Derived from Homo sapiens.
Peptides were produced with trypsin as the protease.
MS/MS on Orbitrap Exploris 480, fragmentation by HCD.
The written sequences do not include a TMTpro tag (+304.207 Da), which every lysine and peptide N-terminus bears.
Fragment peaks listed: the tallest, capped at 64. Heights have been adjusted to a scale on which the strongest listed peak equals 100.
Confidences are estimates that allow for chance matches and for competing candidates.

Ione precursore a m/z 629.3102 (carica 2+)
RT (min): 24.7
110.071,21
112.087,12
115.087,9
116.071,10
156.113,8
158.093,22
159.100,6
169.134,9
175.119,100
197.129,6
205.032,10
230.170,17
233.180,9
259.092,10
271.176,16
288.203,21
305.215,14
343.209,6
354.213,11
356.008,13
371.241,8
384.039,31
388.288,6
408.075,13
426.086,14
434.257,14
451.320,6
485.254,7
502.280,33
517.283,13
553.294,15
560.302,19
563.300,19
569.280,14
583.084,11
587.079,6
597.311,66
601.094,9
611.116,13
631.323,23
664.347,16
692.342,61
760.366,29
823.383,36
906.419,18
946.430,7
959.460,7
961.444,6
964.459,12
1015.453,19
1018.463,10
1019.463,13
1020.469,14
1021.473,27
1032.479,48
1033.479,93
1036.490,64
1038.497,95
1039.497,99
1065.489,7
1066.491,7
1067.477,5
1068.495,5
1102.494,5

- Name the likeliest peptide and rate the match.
  EEEMM[Oxidation]IR
ID confidence: 0.90
Alternatives: EEEM[Oxidation]MIR (0.05)
The site of the modification is ambiguous.

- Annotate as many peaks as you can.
  175.12 y(1)
597.31 p-CH4SO^2
692.34 b(3)
823.38 b(4)
502.28 y(4)-CH4SO
760.37 y(6)-CH4SO
631.32 y(5)-CH4SO
158.09 y(1)-NH3
288.20 y(2)
563.30 b(2)
906.42 b(5)-CH4SO
271.18 y(2)-NH3
664.35 a(3)
434.26 b(1)
305.22 intact tag
112.09 immonium R-NH3
371.24 y(3)-CH4SO
1066.49 b(6)-H2O M+1
1065.49 b(6)-H2O